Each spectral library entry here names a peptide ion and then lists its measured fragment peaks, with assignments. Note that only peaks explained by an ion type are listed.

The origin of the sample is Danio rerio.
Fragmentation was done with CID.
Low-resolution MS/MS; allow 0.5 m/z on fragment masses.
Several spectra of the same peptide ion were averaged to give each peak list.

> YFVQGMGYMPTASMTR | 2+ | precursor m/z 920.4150
311.20: 8.2 "b2"
494.40: 17.0 "y4"
726.40: 15.5 "b6"
763.40: 100.0 "y7"
764.60: 41.6 "y7 iso1"
783.40: 9.0 "b7"
894.40: 62.3 "y8"
895.60: 27.3 "y8 iso1"
911.40: 22.8 "precursor-H2O^2"
928.60: 8.3 "b8-H2O"
929.40: 17.8 "b8-NH3"
1057.60: 17.8 "y9"
1058.60: 12.4 "y9 iso1"
1059.60: 18.8 "b9-H2O"
1077.60: 38.0 "b9"
1078.60: 5.5 "b9 iso1"
1114.60: 63.2 "y10"
1115.60: 27.2 "y10 iso1"
1245.60: 15.6 "y11"
1302.80: 27.0 "y12"
1303.80: 17.1 "y12 iso1"
1433.80: 6.2 "b13"
Estimated probability: 99%

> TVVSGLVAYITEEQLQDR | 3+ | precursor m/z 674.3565
201.00: 10.3 "b2"
418.20: 34.0 "y3"
502.20: 15.8 "b10^2"
531.40: 18.1 "y4"
557.40: 6.9 "b6"
608.40: 7.8 "b12-H2O^2"
642.40: 7.5 "y5-NH3"
647.80: 9.6 "y10^2"
656.40: 15.8 "b7"
659.40: 19.6 "y5"
668.40: 22.4 "precursor-H2O^3"
683.40: 10.9 "y11^2"
709.40: 12.7 "b8-H2O"
727.40: 10.9 "b8"
788.40: 16.9 "y6"
802.40: 13.6 "b15^2"
818.40: 8.9 "y14^2"
861.40: 7.6 "y15^2"
890.60: 11.9 "b9"
902.00: 13.3 "y16-H2O^2"
911.00: 100.0 "y16^2"
917.40: 10.6 "y7"
985.60: 7.1 "b10-H2O"
1018.60: 10.7 "y8"
Estimated probability: 99%

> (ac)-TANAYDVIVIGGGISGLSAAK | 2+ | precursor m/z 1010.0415
289.00: 18.7 "y3"
376.20: 36.6 "y4"
489.40: 10.7 "y5"
546.40: 100.0 "y6"
547.40: 22.2 "y6 iso1"
633.40: 53.3 "y7"
634.40: 17.1 "y7 iso1"
746.40: 31.7 "y8"
777.40: 20.1 "b7"
803.40: 28.2 "y9"
860.60: 66.6 "y10"
861.40: 22.6 "y10 iso1"
890.60: 26.1 "b8"
917.60: 63.9 "y11"
918.60: 41.0 "y11 iso1"
989.40: 38.7 "b9"
1001.00: 51.7 "precursor-H2O^2"
1030.60: 22.7 "y12"
1102.60: 44.6 "b10"
1129.80: 23.0 "y13"
1159.60: 31.1 "b11"
1216.60: 16.7 "b12"
1242.80: 12.0 "y14"
1243.80: 9.4 "y14 iso1"
1386.80: 38.1 "b14"
1387.80: 38.9 "b14 iso1"
1473.80: 70.0 "b15"
1643.80: 58.0 "b17"
1644.80: 52.1 "b17 iso1"
1731.00: 44.1 "b18"
1732.00: 26.4 "b18 iso1"
1784.00: 10.2 "b19-H2O"
Estimated probability: 99%